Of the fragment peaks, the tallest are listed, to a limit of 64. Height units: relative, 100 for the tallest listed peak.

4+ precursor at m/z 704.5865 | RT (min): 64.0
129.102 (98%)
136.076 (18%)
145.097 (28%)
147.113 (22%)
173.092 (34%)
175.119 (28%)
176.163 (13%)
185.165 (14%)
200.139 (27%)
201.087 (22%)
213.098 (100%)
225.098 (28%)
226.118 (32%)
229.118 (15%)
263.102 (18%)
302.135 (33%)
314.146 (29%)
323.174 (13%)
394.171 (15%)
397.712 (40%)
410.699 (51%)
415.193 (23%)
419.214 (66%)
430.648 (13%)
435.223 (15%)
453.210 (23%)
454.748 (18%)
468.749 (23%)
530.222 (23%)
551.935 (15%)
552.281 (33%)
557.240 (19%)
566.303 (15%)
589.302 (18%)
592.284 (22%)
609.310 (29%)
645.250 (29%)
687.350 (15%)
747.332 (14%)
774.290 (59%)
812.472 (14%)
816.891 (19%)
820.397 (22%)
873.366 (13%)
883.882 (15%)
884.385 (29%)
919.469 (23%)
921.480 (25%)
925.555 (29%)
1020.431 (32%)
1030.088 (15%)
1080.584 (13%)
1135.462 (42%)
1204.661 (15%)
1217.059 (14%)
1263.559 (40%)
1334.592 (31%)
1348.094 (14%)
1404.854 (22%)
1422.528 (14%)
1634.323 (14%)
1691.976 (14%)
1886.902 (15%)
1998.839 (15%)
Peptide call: (carb)-NKVSHIDVITAEMAKDFVEDDTTHG (high, 99%)
Elemental formula: C119H187N33O44S | Precursor error: +1.4 ppm | Share of listed intensity explained: 56% | Bonds covered: 15 of 24 | Taxon: Homo sapiens | Observed mass: 2814.317 Da
Identified fragments:
129.102 (98%) "?"
136.076 (18%) "?"
145.097 (28%) "int TA-CO"
147.113 (22%) "?"
173.092 (34%) "int TA"
175.119 (28%) "?"
176.163 (13%) "?"
185.165 (14%) "?"
200.139 (27%) "int AK"
201.087 (22%) "int AE"
213.098 (100%) "y2"
225.098 (28%) "int SH"
226.118 (32%) "?"
229.118 (15%) "int ID"
263.102 (18%) "int DF"
302.135 (33%) "int TAE"
314.146 (29%) "y3"
323.174 (13%) "?"
394.171 (15%) "?"
397.712 (40%) "?"
410.699 (51%) "b7-NH3++"
415.193 (23%) "y4"
419.214 (66%) "b7++"
430.648 (13%) "?"
435.223 (15%) "?"
453.210 (23%) "int SHID"
454.748 (18%) "?"
468.749 (23%) "b8++"
530.222 (23%) "y5"
551.935 (15%) "?"
552.281 (33%) "?"
557.240 (19%) "?"
566.303 (15%) "?"
589.302 (18%) "?"
592.284 (22%) "b5-NH3"
609.310 (29%) "b5"
645.250 (29%) "y6"
687.350 (15%) "?"
747.332 (14%) "?"
774.290 (59%) "y7"
812.472 (14%) "?"
816.891 (19%) "?"
820.397 (22%) "b7-NH3"
873.366 (13%) "y8"
883.882 (15%) "y16++"
884.385 (29%) "y16++ isotope"
919.469 (23%) "b8-NH3"
921.480 (25%) "?"
925.555 (29%) "?"
1020.431 (32%) "y9"
1030.088 (15%) "?"
1080.584 (13%) "?"
1135.462 (42%) "y10"
1204.661 (15%) "?"
1217.059 (14%) "?"
1263.559 (40%) "y11"
1334.592 (31%) "y12"
1348.094 (14%) "?"
1404.854 (22%) "?"
1422.528 (14%) "?"
1634.323 (14%) "?"
1691.976 (14%) "?"
1886.902 (15%) "?"
1998.839 (15%) "?"

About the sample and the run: Sample origin: Homo sapiens. Recorded for this sample: clinical group: histologically normal; time: fetal; material: ovary; extract: basic reversed-phase peptide fractionation; method: basic reversed-phase fractionation, LTQ Orbitrap Elite; fraction: 08. Acquired with HCD fragmentation.